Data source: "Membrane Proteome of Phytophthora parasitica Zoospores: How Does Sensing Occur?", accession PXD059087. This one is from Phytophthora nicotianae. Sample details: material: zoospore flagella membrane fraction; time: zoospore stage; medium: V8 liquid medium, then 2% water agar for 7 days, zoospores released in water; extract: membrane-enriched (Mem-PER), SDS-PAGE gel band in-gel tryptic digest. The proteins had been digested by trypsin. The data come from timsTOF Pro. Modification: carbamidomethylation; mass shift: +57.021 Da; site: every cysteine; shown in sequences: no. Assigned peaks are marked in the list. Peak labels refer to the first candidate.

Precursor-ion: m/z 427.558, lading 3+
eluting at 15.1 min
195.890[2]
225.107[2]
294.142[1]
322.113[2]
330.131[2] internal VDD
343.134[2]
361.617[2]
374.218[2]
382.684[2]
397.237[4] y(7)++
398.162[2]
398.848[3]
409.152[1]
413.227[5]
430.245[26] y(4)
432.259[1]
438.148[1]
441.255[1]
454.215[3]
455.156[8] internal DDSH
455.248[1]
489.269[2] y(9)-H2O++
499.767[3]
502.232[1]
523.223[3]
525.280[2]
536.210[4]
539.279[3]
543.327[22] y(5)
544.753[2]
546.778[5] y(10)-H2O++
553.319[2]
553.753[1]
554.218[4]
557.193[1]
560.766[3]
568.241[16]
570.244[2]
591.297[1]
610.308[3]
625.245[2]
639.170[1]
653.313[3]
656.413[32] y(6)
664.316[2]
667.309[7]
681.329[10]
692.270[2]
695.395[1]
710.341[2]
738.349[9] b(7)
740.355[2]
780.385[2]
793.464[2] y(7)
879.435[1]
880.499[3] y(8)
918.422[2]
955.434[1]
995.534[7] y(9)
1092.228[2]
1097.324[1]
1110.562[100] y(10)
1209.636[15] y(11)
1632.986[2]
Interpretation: AVDDSHIIPGTR
Conf.: near certain
Modified residues: none
Chemical formula: C54H89N17O19
Intensity explained: 65%
Measured neutral mass: 1279.652 Da
Stretches of unproven order: P9-R12